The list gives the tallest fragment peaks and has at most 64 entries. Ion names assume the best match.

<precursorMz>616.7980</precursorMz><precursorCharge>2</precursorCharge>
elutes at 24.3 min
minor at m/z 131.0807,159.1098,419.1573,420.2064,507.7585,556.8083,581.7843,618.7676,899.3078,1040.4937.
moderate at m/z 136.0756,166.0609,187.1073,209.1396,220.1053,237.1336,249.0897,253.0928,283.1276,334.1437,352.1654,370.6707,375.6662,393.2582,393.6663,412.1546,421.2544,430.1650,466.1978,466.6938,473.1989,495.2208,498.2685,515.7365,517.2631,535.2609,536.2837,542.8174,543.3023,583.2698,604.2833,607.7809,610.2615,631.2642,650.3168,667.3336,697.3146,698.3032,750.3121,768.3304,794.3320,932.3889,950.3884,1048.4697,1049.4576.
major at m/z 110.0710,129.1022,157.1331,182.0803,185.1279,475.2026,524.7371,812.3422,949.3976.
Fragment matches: 110.0710 imm(H), 136.0756 imm(Y), 157.1331 a2, 182.0803 y1, 185.1279 b2, 209.1396 int(VH-28), 237.1336 int(VH), 253.0928 int(HD), 283.1276 y2, 393.2582 a4, 421.2544 b4, 466.1978 y8-18(2+), 466.6938 y8-17(2+), 473.1989 int(DNKD), 475.2026 y8(2+), 515.7365 y9-18(2+), 524.7371 y9(2+), 536.2837 b5, 583.2698 y5, 697.3146 y6, 794.3320 y7-18, 812.3422 y7, 949.3976 y8, 1048.4697 y9
Sequences that fit:
1. AIVHDNKDGTY	99%
PTMs: none; Formula: C53H81N15O19; Precursor mass error: -1.5 ppm; Matched intensity: 70%; Bonds covered: 7 of 10; Protein match: Filamin-B (FLNB, O75369); Position in protein: 1566-1576; Organism: Homo sapiens; Neutral mass: 1231.581 Da; Stretches of unproven order: A1-I2, K7-G9

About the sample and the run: Sampled organism(s): Homo sapiens. Fragmentation type: HCD.